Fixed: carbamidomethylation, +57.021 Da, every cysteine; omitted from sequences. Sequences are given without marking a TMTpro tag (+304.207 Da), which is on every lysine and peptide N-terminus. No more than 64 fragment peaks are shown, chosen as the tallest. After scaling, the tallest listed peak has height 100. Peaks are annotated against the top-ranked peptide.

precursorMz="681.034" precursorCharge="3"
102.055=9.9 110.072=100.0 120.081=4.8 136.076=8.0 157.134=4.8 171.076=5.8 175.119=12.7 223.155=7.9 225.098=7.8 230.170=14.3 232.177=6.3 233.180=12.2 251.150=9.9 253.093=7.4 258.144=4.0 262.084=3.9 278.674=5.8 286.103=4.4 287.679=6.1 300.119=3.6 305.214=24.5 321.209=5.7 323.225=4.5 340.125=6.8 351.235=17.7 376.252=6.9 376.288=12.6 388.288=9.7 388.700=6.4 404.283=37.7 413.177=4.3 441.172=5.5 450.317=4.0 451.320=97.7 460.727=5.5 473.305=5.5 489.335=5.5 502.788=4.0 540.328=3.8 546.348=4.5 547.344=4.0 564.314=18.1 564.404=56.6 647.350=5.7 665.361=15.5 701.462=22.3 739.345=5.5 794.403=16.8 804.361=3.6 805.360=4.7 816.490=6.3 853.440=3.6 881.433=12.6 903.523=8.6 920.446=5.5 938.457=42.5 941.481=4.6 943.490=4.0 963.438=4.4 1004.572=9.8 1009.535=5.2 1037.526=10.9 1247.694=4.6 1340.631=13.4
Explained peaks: 451.320 is y1 +K | 564.404 is y2 +L | 701.462 is y3 +H | 351.235 is y3 2+ | 816.490 is y4 +D | 903.523 is y5 +S | 1004.572 is y6 +T | 502.788 is y6 2+ | 1247.694 is y9 +SGV | 404.283 is b1 +V | 564.314 is b2 +C | 665.361 is b3 +T | 794.403 is b4 +E | 881.433 is b5 +S | 938.457 is b6 +G | 1037.526 is b7 +V | 1340.631 is b10 +TSD | 739.345 is b11 2+ +H | 647.350 is b3-H2O | 920.446 is b6-H2O | 376.288 is a1 | 853.440 is a5 | 1009.535 is a7 | 223.155 is int HL-CO | 225.098 is int DH-CO | 251.150 is int HL | 253.093 is int DH | 258.144 is int GVT | 262.084 is int CT | 340.125 is int SDH | 441.172 is int TSDH | 102.055 is immonium E | 110.072 is immonium H | 305.214 is cleaved tag
ID: VCTESGVTSDHLK
Certainty: 0.99
Modified residues: only the fixed ones | Backbone bonds with an ion: 12 of 12 | Source protein: Myotubularin-related protein 5 (SBF1, O95248) | Protein positions: 838-850 | Organism: Homo sapiens

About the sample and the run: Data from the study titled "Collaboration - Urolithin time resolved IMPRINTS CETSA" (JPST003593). This one is from Homo sapiens. Sample conditions: strain: HEK293; material: cells; fraction: 8. Protease used: trypsin. MS instrument: Q Exactive | fragmentation: HCD.